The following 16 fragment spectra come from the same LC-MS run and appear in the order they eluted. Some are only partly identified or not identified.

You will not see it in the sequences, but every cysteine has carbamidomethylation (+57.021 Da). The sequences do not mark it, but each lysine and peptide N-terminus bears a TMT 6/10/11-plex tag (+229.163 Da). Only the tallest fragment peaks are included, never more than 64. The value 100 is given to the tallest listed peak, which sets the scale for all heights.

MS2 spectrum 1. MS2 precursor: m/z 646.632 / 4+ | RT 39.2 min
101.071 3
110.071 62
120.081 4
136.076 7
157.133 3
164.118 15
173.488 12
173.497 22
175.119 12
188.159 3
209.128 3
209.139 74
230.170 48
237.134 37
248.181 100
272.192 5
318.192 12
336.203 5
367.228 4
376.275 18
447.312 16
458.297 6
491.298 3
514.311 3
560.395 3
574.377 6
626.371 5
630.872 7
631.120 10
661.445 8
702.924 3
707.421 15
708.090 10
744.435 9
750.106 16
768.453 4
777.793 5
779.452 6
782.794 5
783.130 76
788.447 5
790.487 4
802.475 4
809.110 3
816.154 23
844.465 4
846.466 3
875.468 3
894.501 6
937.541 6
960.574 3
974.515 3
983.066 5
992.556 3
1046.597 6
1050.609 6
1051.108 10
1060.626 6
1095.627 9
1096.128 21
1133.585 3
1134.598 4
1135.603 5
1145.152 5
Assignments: {"imm Q": 101.071, "imm H": 110.071, "tag ion": 230.170, "y3-NH3^2": 272.192, "b1": 367.228, "y1": 376.275, "y2": 447.312, "y3": 560.395, "y6^2": 574.377, "y4": 661.445, "y8^2": 702.924, "y5": 790.487, "y10^2": 802.475, "y13-NH3^2": 937.541, "y15-H2O^2": 1050.609, "y15-NH3^2": 1051.108, "b16-H2O^2": 1095.627, "b16-H2O^2 isotope": 1096.128}
Sequences that fit:
#1 HVVQSISAQQEKETIAK [99%]
Molecular formula: C105[13C]12H198N27[15N]3O34; Order not shown by the fragments: V2-S7, A8-Q9, Q10-E11

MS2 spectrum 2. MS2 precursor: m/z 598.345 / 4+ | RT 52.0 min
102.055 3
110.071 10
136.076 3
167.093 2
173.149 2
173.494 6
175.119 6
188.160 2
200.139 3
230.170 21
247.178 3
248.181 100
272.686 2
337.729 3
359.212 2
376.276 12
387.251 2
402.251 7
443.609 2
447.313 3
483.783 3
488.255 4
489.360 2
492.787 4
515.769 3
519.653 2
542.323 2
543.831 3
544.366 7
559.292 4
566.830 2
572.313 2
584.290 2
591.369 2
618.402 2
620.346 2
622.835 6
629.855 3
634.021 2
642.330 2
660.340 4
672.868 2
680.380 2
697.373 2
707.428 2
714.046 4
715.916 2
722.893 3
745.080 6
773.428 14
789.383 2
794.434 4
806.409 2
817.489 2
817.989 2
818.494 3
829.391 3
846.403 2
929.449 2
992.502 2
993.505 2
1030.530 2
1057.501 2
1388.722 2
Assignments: {"imm E": 102.055, "y1": 175.119, "tag ion": 230.170, "y4^2": 337.729, "b3^2": 387.251, "y5^2": 402.251, "y8^2": 566.830, "b7^2": 629.855, "b8^2": 680.380, "b10^2": 794.434}
Sequences that fit:
#1 GKEIQEDTLDEAAKR [90%]
Molecular formula: C94[13C]12H179N24[15N]3O34; Order not shown by the fragments: G1-E3, I4-D7, L9-D10, A12-K14

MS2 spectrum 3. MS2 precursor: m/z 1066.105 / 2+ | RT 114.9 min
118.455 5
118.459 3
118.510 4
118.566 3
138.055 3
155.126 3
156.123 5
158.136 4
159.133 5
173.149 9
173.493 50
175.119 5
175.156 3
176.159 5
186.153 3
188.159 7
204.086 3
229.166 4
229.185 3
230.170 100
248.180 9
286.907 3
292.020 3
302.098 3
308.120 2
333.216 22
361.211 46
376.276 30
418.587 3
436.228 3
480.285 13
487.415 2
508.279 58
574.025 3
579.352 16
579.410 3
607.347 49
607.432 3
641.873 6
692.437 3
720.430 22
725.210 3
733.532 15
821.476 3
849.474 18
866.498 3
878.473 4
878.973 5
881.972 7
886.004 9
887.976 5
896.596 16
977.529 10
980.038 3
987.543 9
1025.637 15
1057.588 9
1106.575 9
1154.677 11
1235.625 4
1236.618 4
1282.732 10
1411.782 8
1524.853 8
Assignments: {"tag ion": 230.170, "y1": 376.276, "y2": 733.532, "b10^2": 878.473, "b10^2 isotope": 878.973, "y3": 896.596, "b6": 977.529, "y4": 1025.637, "parent-NH3^2": 1057.588, "b7": 1106.575, "y5": 1154.677, "b8": 1235.625, "b8 isotope": 1236.618}
Sequences that fit:
#1 TLIPCYEEYKK [99%]
Molecular formula: C90[13C]12H162N17[15N]3O26S; Order not shown by the fragments: T1-Y6

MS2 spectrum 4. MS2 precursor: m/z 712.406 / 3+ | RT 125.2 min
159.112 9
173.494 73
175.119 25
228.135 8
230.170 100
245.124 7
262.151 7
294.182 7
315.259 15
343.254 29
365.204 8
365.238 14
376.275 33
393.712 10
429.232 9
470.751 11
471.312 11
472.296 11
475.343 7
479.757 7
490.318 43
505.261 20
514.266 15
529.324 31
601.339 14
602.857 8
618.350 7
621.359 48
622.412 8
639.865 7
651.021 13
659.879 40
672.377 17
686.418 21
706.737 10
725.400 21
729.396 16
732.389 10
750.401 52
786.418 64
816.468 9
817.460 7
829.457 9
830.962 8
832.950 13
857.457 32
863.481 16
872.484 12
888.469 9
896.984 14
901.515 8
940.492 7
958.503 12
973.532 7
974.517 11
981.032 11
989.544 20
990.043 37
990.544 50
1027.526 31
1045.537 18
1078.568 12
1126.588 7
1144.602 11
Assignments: {"y1": 175.119, "tag ion": 230.170, "y2-NH3": 245.124, "y2": 262.151, "a1": 315.259, "b1": 343.254, "b2": 471.312, "b6^2": 529.324, "b7^2": 602.857, "b8^2": 659.879, "y6": 686.418, "parent-NH3^3": 706.737, "b9^2": 725.400, "y7": 817.460, "y13^2": 832.950, "b12-NH3^2": 872.484, "y14-NH3^2": 888.469, "y14^2": 896.984, "y9": 1078.568}
Sequences that fit:
#1 LQGGKDFNMPLTISR [99%]
Molecular formula: C89[13C]8H161N23[15N]2O26S; Order not shown by the fragments: G3-D6, P10-I13
Further peaks fit a co-eluting peptide: LEEAGGATSVQIEMNK (3+, m/z 712.38): y1 376.275, b2 472.296, y2 490.318, b3 601.339, y3 621.359, b4 672.377, b5 729.396, y4 750.401, b6 786.418, b7 857.457, y5 863.481, b8 958.503, b9 1045.537, b10 1144.602

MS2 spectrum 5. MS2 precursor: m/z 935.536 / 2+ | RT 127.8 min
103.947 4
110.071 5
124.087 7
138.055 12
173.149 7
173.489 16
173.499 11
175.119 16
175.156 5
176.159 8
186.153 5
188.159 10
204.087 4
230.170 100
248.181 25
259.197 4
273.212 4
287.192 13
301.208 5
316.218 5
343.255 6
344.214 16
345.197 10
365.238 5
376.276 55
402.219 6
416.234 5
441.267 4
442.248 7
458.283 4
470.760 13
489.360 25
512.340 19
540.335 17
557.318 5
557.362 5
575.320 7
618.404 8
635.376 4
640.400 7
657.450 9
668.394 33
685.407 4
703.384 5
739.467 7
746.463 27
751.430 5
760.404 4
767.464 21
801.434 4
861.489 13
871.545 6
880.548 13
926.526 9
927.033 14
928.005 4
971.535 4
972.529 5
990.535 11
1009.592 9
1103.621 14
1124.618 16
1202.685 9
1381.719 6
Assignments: {"tag ion": 230.170, "a1": 259.197, "b1": 287.192, "a2": 316.218, "b2": 344.214, "y1": 376.276, "b3": 441.267, "y2": 489.360, "a4": 512.340, "b4": 540.335, "y3": 618.404, "a5": 640.400, "b5": 668.394, "a6": 739.467, "y4": 746.463, "b6": 767.464, "y5": 861.489, "b7": 880.548, "parent-H2O^2": 926.526, "parent-NH3^2": 927.033, "y6-H2O": 972.529, "y6": 990.535, "b8": 1009.592, "y7": 1103.621, "b9": 1124.618, "y8": 1202.685, "b11": 1381.719}
Sequences that fit:
#1 GGPVQVLEDQELK [99%]
Molecular formula: C77[13C]8H142N18[15N]2O26; Order not shown by the fragments: none

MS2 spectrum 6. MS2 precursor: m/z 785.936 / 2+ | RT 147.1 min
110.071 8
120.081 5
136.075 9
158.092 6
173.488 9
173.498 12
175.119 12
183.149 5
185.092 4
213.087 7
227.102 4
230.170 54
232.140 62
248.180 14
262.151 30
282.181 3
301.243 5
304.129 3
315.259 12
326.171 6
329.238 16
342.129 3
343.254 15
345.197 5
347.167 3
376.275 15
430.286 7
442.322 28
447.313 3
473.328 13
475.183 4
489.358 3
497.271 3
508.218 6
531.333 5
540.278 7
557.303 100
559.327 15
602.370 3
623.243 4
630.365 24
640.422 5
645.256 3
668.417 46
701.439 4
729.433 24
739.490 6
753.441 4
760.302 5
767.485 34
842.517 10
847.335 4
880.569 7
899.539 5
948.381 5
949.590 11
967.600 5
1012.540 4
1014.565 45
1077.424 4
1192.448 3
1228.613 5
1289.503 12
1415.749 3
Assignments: {"y1-NH3": 158.092, "y1": 175.119, "int DP-CO": 185.092, "int DP": 213.087, "tag ion": 230.170, "y2": 232.140, "a1": 315.259, "int DPL": 326.171, "b1": 343.254, "y3": 347.167, "b2": 430.286, "a3": 531.333, "y5-NH3": 540.278, "y5": 557.303, "b3": 559.327, "a4": 602.370, "b4": 630.365, "a5": 701.439, "b5": 729.433, "b6": 842.517, "b7": 899.539, "y10": 1012.540, "b8": 1014.565, "y12": 1228.613}
Sequences that fit:
#1 LSEAVLGDPLDGR [99%]
Molecular formula: C65[13C]4H116N17[15N]O23; Order not shown by the fragments: P9-L10
Further peaks fit a co-eluting peptide: VLPEVLSVPDETSHDMDSR (3+, m/z 785.73): y2 262.151, b2 442.322, y4 508.218, y5 623.243, b4 668.417, y6 760.302, b5 767.485, y7 847.335, b6 880.569, y8 948.381, b7 967.600, y9 1077.424, y10 1192.448, y11 1289.503

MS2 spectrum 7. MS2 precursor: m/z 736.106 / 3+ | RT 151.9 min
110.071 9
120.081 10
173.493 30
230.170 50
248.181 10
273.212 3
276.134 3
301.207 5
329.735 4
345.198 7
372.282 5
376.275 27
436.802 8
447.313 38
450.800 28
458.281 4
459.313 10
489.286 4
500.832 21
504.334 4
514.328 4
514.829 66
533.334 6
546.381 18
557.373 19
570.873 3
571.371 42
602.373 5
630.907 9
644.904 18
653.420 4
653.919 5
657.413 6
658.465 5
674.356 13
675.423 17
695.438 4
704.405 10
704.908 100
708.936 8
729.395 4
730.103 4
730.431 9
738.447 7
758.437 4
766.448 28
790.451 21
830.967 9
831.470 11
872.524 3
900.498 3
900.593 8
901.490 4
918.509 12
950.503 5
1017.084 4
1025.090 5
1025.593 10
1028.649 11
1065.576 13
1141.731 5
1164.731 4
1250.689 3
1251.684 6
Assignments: {"imm F": 120.081, "tag ion": 230.170, "a1": 273.212, "int FQ": 276.134, "b1": 301.207, "b2^2": 329.735, "y1": 376.275, "y2": 447.313, "b4^2": 450.800, "b5^2": 514.829, "y3": 546.381, "b6^2": 571.371, "b7^2": 644.904, "y4-H2O": 657.413, "b2": 658.465, "y4": 675.423, "b8^2": 708.936, "parent-H2O^3": 730.103, "parent-NH3^3": 730.431, "b9^2": 766.448, "y5": 790.451, "b10^2": 830.967, "b10^2 isotope": 831.470, "y6-H2O": 900.498, "b4": 900.593, "y6-NH3": 901.490, "y6": 918.509, "b5": 1028.649, "y7": 1065.576, "b6": 1141.731}
Sequences that fit:
#1 AKLEQLFQDEVAK [99%]
Molecular formula: C92[13C]12H171N20[15N]3O28; Order not shown by the fragments: L3-E4

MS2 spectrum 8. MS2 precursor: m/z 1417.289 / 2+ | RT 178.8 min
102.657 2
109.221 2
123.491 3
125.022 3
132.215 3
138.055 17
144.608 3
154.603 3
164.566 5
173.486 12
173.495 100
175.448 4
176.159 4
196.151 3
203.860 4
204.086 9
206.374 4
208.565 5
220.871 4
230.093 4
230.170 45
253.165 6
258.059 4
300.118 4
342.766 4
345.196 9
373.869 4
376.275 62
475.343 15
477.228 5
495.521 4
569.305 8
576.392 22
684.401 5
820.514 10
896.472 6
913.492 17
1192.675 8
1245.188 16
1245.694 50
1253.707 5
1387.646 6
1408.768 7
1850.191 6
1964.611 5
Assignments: {"tag ion": 230.170, "int PSD": 300.118, "b1": 345.196, "y1": 376.275, "y2": 475.343, "y3": 576.392, "y5": 820.514, "b6-NH3": 896.472, "b6": 913.492, "y9": 1192.675, "y21^2": 1245.188, "b9": 1253.707, "parent-NH3^2": 1408.768}
Sequences that fit:
#1 DIRPSDIVQISSTPTSSMLTVK [90%]
Molecular formula: C117[13C]8H215N29[15N]2O40S; Order not shown by the fragments: I2-D6, I7-Q9, I10-T13, P14-S17, M18-L19

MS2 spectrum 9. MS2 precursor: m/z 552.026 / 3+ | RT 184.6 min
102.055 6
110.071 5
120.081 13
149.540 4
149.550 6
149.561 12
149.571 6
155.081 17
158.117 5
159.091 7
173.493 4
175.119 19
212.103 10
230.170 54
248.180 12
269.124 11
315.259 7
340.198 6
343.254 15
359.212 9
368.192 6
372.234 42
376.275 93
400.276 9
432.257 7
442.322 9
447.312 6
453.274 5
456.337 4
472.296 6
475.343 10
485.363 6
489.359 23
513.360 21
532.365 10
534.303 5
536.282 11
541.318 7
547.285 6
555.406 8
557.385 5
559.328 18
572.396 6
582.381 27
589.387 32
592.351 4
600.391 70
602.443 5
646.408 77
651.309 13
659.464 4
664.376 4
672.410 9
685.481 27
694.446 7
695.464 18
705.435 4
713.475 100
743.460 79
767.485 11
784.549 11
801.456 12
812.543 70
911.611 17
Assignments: {"int PG": 155.081, "int PGG": 212.103, "tag ion": 230.170, "int PGGG": 269.124, "a1": 315.259, "b1": 343.254, "int PGGGV": 368.192, "y6^2": 372.234, "y1": 376.275, "b2": 400.276, "y2": 475.343, "a3": 485.363, "b3": 513.360, "y3": 532.365, "a4": 572.396, "b4-H2O": 582.381, "y4": 589.387, "b4": 600.391, "y5": 646.408, "a5": 685.481, "b5-H2O": 695.464, "b5": 713.475, "y6": 743.460, "a6": 784.549, "b6": 812.543, "b7": 911.611}
Sequences that fit:
#1 LGLSLVVPGGGVK [99%]
Molecular formula: C71[13C]8H138N16[15N]2O19; Order not shown by the fragments: none

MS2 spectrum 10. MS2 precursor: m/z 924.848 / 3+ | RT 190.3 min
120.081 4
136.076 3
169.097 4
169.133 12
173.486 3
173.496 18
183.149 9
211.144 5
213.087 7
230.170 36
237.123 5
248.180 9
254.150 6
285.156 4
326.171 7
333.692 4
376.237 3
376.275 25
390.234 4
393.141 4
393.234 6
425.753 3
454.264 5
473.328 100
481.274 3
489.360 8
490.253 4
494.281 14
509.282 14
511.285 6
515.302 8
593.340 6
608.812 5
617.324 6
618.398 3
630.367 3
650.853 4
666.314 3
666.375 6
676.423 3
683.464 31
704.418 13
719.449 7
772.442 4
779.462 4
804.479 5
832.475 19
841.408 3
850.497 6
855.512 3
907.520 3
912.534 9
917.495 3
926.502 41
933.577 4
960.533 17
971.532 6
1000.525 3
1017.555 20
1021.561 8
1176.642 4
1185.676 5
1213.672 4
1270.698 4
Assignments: {"imm Y": 136.076, "int PL-CO": 183.149, "int PL": 211.144, "int DP": 213.087, "tag ion": 230.170, "int GPV": 254.150, "int GIN": 285.156, "int DPI": 326.171, "y1": 376.275, "int YGGD": 393.141, "b1": 393.234, "y2": 473.328, "int PVGIN": 481.274, "b2": 494.281, "a4": 676.423, "y4": 683.464, "b4": 704.418, "a5": 804.479, "b5": 832.475, "y6": 855.512, "y7": 912.534, "b6": 960.533, "b7-NH3": 1000.525, "b7": 1017.555, "y9": 1176.642, "a9": 1185.676, "b9": 1213.672, "b10": 1270.698}
Sequences that fit:
#1 YTPLQQGPVGINVTYGGDPIPK [99%]
Molecular formula: C122[13C]8H204N28[15N]2O36; Taxon: Sus scrofa; Order not shown by the fragments: P3-L4, P8-V9, I11-V13, T14-Y15, G17-D18, P19-I20

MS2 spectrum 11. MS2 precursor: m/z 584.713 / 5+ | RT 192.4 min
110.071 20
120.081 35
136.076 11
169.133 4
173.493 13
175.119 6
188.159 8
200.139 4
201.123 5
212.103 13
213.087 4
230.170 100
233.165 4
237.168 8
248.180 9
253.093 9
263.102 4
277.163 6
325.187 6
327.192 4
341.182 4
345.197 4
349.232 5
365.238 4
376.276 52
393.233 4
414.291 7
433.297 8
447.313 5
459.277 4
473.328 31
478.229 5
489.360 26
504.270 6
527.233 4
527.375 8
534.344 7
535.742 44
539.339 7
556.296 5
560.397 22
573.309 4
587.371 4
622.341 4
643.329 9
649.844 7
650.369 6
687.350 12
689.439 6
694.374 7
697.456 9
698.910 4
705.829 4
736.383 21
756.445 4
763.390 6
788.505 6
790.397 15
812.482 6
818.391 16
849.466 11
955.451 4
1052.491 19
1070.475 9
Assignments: {"imm H": 110.071, "imm F": 120.081, "tag ion": 230.170, "int LPN": 325.187, "int PVSG": 341.182, "b1": 345.197, "y4^2": 349.232, "y1": 376.276, "b6^2": 478.229, "y2": 489.360, "b7-NH3^2": 527.233, "b7^2": 535.742, "y3": 560.397, "b3": 573.309, "b4": 687.350, "y4": 697.456, "y10^2": 698.910, "b11^2": 705.829, "y5": 812.482, "b5": 818.391, "b6": 955.451, "b7": 1070.475}
Sequences that fit:
#1 DVENMHDPVSGLPNLFLDHALK [99%]
Molecular formula: C125[13C]8H209N31[15N]2O38S; Order not shown by the fragments: V2-E3, P8-G11, P13-L17
Further peaks fit a co-eluting peptide: YYSFFDLNPK (3+, m/z 584.65): y2 473.328, b2 556.296, y3 587.371, b3 643.329, b4 790.397, b6 1052.491

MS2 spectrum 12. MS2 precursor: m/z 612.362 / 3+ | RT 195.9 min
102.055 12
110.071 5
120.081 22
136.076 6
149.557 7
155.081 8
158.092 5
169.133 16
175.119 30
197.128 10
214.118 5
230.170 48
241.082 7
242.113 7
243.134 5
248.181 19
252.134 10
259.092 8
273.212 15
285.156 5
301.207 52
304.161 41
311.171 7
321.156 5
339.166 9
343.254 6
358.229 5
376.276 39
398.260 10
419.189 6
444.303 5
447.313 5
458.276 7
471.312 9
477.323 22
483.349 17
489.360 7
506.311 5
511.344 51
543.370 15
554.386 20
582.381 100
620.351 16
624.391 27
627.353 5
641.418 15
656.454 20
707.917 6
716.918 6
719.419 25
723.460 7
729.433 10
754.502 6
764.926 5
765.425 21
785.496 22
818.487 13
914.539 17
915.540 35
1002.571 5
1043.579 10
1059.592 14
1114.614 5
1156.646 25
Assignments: {"imm F": 120.081, "int PG": 155.081, "y1-NH3": 158.092, "int PV-CO": 169.133, "y1": 175.119, "int PV": 197.128, "int VN": 214.118, "tag ion": 230.170, "int PGS": 242.113, "int PPG": 252.134, "a1": 273.212, "int VNA": 285.156, "b1": 301.207, "int PPGS": 339.166, "b2": 398.260, "y8^2": 458.276, "a3": 483.349, "y4": 506.311, "b3": 511.344, "a4": 554.386, "b4": 582.381, "y5": 620.351, "y12^2": 627.353, "y6": 719.419, "y7": 818.487, "y8": 915.540, "y9": 1002.571, "y10": 1059.592, "y11": 1156.646}
Sequences that fit:
#1 APLAPPGSPVVNALFR [99%]
Molecular formula: C83[13C]4H140N21[15N]O21; Taxon: Sus scrofa; Order not shown by the fragments: A13-F15

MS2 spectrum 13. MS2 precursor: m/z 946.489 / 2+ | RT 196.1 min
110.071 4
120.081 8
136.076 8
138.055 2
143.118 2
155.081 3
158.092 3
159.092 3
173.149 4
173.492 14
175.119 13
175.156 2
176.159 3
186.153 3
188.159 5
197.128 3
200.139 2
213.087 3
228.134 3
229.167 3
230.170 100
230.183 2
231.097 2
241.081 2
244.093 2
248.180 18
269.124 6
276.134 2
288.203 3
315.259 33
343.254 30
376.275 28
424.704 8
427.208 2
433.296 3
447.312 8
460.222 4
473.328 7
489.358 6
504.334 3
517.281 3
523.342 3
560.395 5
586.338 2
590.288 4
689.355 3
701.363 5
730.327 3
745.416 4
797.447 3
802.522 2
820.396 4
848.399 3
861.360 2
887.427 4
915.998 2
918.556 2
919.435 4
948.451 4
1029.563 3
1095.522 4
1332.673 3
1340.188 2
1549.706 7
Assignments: {"imm F": 120.081, "y1-NH3": 158.092, "imm W": 159.092, "y1": 175.119, "tag ion": 230.170, "int PGN": 269.124, "a1": 315.259, "b1": 343.254, "y5": 590.288, "y6": 689.355, "int PGNWFQ": 730.327, "b5": 797.447, "y7": 820.396, "y8": 948.451, "y9": 1095.522, "y13": 1549.706}
Sequences that fit:
#1 IPGNWFQMVSAQER [99%]
Molecular formula: C82[13C]4H131N22[15N]O23S; Order not shown by the fragments: P2-W5, S10-E13

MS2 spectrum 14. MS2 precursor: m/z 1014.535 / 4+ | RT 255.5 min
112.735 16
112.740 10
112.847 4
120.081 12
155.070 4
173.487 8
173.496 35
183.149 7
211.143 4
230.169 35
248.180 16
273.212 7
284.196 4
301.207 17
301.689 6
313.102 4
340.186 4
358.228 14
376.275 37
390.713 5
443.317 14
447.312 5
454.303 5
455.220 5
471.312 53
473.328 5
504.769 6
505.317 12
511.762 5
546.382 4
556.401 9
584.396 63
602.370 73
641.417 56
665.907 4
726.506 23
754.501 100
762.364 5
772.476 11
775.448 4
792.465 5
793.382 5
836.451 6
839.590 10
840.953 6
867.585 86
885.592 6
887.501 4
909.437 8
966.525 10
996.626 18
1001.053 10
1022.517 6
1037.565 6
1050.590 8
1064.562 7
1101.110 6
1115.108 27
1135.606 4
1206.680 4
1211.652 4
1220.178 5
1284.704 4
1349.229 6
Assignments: {"imm F": 120.081, "tag ion": 230.169, "y3^2": 301.689, "int EPL": 340.186, "y4^2": 358.228, "y1": 376.275, "y2": 505.317, "y3": 602.370, "b5": 762.364, "y5": 772.476, "y6": 887.501, "b6": 909.437, "b16^2": 1001.053, "b7": 1022.517, "b17^2": 1050.590, "b18^2": 1115.108, "b8": 1135.606, "b20^2": 1220.178, "b21^2": 1284.704}
Sequences that fit:
#1 CSEGVFLLTTTPRPVIVEPLEQLDDEDGLPEK [90%]
Molecular formula: C174[13C]8H294N40[15N]2O59S; Order not shown by the fragments: C1-V5, T9-I16, P19-L20, Q22-E26

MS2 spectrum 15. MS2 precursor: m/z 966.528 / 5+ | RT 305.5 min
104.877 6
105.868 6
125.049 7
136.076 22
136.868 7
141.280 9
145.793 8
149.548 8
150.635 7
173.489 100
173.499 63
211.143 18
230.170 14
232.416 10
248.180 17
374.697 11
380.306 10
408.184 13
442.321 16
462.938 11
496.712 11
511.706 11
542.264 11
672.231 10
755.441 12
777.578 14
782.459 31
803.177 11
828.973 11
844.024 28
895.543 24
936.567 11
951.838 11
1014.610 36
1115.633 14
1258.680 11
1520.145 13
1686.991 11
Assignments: {"imm Y": 136.076, "tag ion": 230.170, "b2": 442.321, "b5": 782.459, "y11^2": 844.024, "b6": 895.543, "y14^2": 1014.610, "b8": 1115.633}
Sequences that fit:
#1 VLPENIYGIGEPCETSDAVLVSEVPLMPTKLEVVDVTK [60%]

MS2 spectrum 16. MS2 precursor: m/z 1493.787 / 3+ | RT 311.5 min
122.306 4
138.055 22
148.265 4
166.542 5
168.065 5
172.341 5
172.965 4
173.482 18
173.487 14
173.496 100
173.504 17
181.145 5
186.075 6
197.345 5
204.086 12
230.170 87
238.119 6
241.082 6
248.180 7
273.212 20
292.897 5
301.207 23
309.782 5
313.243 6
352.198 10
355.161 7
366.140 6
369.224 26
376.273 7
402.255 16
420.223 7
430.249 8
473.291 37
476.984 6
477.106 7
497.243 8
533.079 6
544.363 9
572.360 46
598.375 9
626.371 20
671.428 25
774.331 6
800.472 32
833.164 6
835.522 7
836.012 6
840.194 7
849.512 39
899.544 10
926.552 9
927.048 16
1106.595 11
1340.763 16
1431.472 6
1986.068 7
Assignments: {"tag ion": 230.170, "a1": 273.212, "b1": 301.207, "y3-NH3": 352.198, "y3": 369.224, "b2": 402.255, "int PGPPA": 420.223, "b3": 473.291, "a4": 544.363, "b4": 572.360, "b5": 671.428, "b6": 800.472, "b12^2": 849.512, "b7": 899.544, "b14^2": 926.552, "b14^2 isotope": 927.048, "b11": 1340.763}
Sequences that fit:
#1 ATAVVEVNVLDKPGPPAAFDITEVTNESCLLTWNPPR [90%]
Molecular formula: C195[13C]8H322N48[15N]2O61S; Order not shown by the fragments: N8-D11, P13-G14, P15-N34, P35-R37

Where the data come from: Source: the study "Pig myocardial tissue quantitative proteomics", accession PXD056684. The specimen is from Sus scrofa domesticus. The study asks how low cumulative doses of doxorubicin affect the myocardium of pigs with pre-existing left ventricular pressure overload from aortic banding. Sixteen pigs were split into control, doxorubicin, banding and banding plus doxorubicin groups, and the heart tissue was analysed by TMT10plex quantitative proteomics, with groups mixed within each multiplex run. Experimental condition: strain: Large White; material: myocardial tissue. Digestion of the proteins employed trypsin. Precursors were fragmented using HCD; instrument: Orbitrap Fusion.